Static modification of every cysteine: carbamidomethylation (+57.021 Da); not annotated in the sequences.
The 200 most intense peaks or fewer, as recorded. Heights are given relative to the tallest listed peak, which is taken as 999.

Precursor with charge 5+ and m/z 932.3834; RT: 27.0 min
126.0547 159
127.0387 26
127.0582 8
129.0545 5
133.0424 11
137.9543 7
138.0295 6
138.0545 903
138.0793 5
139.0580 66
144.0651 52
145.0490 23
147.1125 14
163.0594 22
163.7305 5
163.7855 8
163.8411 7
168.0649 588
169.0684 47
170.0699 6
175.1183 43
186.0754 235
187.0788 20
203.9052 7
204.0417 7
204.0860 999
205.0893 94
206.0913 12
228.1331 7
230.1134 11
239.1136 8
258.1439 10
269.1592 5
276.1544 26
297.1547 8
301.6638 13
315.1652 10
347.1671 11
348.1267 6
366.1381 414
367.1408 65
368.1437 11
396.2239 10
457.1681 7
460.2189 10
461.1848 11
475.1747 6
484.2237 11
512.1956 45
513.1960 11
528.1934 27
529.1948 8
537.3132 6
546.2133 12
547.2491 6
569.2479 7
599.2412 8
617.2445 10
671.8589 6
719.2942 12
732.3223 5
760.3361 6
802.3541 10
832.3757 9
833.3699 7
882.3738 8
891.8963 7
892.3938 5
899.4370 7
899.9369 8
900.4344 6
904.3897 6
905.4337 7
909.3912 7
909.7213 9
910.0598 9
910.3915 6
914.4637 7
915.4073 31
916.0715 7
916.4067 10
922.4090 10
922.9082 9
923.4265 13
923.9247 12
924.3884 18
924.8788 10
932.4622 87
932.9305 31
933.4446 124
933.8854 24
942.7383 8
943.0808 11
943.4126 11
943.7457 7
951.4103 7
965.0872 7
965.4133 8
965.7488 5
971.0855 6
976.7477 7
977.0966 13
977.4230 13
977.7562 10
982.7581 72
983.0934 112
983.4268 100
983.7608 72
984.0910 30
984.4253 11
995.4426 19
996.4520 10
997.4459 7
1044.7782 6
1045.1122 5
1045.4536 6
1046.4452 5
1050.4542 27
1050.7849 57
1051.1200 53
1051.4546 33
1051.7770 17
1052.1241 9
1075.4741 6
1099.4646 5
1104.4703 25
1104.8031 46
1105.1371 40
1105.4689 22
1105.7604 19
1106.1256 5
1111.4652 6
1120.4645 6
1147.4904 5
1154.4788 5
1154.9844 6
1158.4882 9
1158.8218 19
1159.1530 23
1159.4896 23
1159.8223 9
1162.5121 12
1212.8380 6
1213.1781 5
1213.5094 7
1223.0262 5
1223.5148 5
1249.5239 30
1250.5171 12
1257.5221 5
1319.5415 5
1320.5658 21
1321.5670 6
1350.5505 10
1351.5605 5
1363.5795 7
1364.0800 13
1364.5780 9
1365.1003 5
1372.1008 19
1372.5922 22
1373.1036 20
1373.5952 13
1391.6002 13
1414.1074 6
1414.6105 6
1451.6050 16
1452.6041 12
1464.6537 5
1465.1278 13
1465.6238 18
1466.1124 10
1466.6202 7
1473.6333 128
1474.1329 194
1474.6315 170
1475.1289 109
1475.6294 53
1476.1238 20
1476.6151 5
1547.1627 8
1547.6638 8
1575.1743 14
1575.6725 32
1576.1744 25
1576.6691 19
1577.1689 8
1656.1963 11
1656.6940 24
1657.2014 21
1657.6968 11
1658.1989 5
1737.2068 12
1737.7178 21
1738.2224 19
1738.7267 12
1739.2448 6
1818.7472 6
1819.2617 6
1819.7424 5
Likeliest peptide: not identified

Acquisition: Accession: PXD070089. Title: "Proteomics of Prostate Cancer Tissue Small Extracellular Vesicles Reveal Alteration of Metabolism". Source species: Mus musculus. Recorded for this sample: material: prostate tissue small extracellular vesicles; extract: ultracentrifugation with iodixanol density cushion. Digestion of the proteins employed trypsin. Data were collected with HCD fragmentation on Q Exactive HF.